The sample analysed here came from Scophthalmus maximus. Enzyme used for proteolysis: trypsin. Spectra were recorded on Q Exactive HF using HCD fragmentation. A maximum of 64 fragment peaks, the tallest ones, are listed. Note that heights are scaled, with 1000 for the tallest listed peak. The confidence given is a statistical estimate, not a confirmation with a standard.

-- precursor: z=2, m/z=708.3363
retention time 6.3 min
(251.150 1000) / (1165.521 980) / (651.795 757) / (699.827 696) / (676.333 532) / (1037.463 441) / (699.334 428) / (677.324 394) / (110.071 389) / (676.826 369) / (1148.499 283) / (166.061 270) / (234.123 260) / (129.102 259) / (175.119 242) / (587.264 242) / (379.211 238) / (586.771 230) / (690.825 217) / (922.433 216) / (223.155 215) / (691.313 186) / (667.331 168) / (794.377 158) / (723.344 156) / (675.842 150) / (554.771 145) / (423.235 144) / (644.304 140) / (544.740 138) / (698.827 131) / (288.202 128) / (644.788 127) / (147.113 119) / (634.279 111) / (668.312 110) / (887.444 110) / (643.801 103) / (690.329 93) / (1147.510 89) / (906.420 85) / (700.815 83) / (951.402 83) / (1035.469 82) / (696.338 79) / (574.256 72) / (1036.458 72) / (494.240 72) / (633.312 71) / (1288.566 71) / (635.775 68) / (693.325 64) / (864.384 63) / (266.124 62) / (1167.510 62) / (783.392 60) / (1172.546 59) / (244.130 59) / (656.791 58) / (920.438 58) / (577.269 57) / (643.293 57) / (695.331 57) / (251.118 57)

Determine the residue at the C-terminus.
It is arginine (R).

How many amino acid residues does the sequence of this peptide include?
Residues: 12.

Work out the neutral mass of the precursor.
1414.658 Da, from (m/z − 1.00728) × 2.

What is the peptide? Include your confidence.
LHQDQAANDTFR
ID confidence: 0.99

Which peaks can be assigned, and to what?
110.071 → H immonium
175.119 → y1
223.155 → a2
251.150 → b2
266.124 → int. HQ
379.211 → b3
423.235 → y3
494.240 → b4
574.256 → y10-H2O²⁺
651.795 → y11²⁺
693.325 → b6
699.334 → p-H2O²⁺
699.827 → p-NH3²⁺
723.344 → y6
794.377 → y7
922.433 → y8
1037.463 → y9
1147.510 → y10-H2O
1148.499 → y10-NH3
1165.521 → y10

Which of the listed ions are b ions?
b2, b3, b4 and b6.